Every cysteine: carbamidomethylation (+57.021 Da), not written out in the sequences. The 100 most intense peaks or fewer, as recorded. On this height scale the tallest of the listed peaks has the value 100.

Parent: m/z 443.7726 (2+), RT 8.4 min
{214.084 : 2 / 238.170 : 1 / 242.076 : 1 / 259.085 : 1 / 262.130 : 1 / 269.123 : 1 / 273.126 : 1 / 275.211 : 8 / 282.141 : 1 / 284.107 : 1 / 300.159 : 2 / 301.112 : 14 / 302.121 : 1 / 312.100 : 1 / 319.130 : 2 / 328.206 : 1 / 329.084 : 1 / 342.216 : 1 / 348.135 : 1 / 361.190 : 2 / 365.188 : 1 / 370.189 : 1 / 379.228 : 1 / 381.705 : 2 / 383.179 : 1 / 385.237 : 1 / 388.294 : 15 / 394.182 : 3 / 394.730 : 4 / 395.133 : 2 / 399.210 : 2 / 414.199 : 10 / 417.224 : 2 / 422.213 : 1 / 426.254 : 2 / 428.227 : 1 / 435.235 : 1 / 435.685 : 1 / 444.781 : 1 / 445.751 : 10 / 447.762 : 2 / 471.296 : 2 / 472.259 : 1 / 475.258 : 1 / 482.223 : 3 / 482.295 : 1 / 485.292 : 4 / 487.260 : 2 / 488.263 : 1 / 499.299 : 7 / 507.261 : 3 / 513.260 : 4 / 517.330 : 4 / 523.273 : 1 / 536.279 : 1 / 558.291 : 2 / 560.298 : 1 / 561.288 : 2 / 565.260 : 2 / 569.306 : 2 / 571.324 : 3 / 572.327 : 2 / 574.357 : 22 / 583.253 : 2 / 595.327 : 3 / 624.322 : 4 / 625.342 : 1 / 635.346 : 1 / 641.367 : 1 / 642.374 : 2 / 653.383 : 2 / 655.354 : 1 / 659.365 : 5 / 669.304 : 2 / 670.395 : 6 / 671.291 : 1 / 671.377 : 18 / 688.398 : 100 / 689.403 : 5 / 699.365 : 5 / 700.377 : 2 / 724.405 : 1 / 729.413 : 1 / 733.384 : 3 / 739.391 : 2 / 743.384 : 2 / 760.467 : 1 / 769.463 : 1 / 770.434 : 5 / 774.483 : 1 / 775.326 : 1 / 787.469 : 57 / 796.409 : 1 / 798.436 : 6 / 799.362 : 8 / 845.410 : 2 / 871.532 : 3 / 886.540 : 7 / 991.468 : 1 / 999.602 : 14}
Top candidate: VVNGEIKK
Confidence: 99%
Competing matches: none found
Mods: none
Formula: C39H71N11O12
Calculated mass: 885.5284 Da
Precursor error: +2.6 ppm
Intensity explained: 57%
Cleavages seen: 6 of 7
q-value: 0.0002
Labelled peaks:
  275.211 y2
  388.294 y3
  517.330 y4
  574.357 y5
  688.398 y6
  787.469 y7
  670.395 y6-H2O
  671.377 y6-NH3
  769.463 y7-H2O
  770.434 y7-NH3
  385.237 y7-H2O²⁺
  482.223 b5-NH3
  886.540 parent
  414.199 int(NGEI)
  689.403 y6 M+1

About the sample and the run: Sample species: Flavobacterium johnsoniae. Protein digestion was performed with trypsin. Instrument: timsTOF Pro.